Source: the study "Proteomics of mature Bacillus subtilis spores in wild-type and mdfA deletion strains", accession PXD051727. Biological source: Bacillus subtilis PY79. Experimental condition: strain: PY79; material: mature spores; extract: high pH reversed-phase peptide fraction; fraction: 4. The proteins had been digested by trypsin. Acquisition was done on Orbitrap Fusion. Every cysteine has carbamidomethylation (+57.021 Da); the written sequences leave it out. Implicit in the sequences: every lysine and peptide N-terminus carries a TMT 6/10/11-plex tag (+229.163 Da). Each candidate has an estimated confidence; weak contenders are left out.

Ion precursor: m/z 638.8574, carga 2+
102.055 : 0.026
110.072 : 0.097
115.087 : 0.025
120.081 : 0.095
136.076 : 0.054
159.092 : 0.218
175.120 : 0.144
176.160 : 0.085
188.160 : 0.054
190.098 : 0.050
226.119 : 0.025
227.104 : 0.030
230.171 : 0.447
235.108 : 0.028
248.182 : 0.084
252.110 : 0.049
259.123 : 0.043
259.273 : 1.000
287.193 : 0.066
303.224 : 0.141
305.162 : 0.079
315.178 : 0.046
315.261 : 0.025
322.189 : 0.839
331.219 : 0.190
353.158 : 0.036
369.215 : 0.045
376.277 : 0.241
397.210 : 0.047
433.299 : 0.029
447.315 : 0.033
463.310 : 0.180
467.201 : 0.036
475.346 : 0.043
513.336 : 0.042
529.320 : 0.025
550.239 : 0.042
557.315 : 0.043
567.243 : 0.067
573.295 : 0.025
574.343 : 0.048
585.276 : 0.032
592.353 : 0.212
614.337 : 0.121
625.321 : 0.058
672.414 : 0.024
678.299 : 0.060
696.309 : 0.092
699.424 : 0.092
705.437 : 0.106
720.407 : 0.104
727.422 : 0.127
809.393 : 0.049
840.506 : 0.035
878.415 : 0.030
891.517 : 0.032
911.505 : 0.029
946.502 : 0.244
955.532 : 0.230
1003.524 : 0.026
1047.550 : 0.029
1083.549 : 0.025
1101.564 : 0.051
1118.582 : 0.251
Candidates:
  TPEGLLDFR - near certain
Modified residues: only the fixed ones | Calculated monoisotopic mass: 1275.7026 Da | Matched intensity: 44% | Bonds covered: 7 of 8 | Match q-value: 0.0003 | Protein's organism: Bacillus subtilis | Residues whose order the peaks leave open: P2-E3
Ion assignments:
102.055 : 0.026 [immonium E]
110.072 : 0.097 [none]
115.087 : 0.025 [none]
120.081 : 0.095 [immonium F]
136.076 : 0.054 [none]
159.092 : 0.218 [none]
175.120 : 0.144 [y1]
176.160 : 0.085 [none]
188.160 : 0.054 [none]
190.098 : 0.050 [none]
226.119 : 0.025 [none]
227.104 : 0.030 [none]
230.171 : 0.447 [cleaved tag]
235.108 : 0.028 [none]
248.182 : 0.084 [none]
252.110 : 0.049 [none]
259.123 : 0.043 [none]
259.273 : 1.000 [none]
287.193 : 0.066 [none]
303.224 : 0.141 [a1]
305.162 : 0.079 [y2-NH3]
315.178 : 0.046 [none]
315.261 : 0.025 [none]
322.189 : 0.839 [y2]
331.219 : 0.190 [b1]
353.158 : 0.036 [none]
369.215 : 0.045 [none]
376.277 : 0.241 [none]
397.210 : 0.047 [internal PEGL]
433.299 : 0.029 [none]
447.315 : 0.033 [none]
463.310 : 0.180 [none]
467.201 : 0.036 [none]
475.346 : 0.043 [none]
513.336 : 0.042 [none]
529.320 : 0.025 [a3]
550.239 : 0.042 [none]
557.315 : 0.043 [b3]
567.243 : 0.067 [none]
573.295 : 0.025 [none]
574.343 : 0.048 [none]
585.276 : 0.032 [none]
592.353 : 0.212 [none]
614.337 : 0.121 [b4]
625.321 : 0.058 [internal PEGLLD]
672.414 : 0.024 [none]
678.299 : 0.060 [none]
696.309 : 0.092 [none]
699.424 : 0.092 [a5]
705.437 : 0.106 [none]
720.407 : 0.104 [y6]
727.422 : 0.127 [b5]
809.393 : 0.049 [none]
840.506 : 0.035 [b6]
878.415 : 0.030 [none]
891.517 : 0.032 [none]
911.505 : 0.029 [none]
946.502 : 0.244 [y8]
955.532 : 0.230 [b7]
1003.524 : 0.026 [none]
1047.550 : 0.029 [none]
1083.549 : 0.025 [none]
1101.564 : 0.051 [none]
1118.582 : 0.251 [none]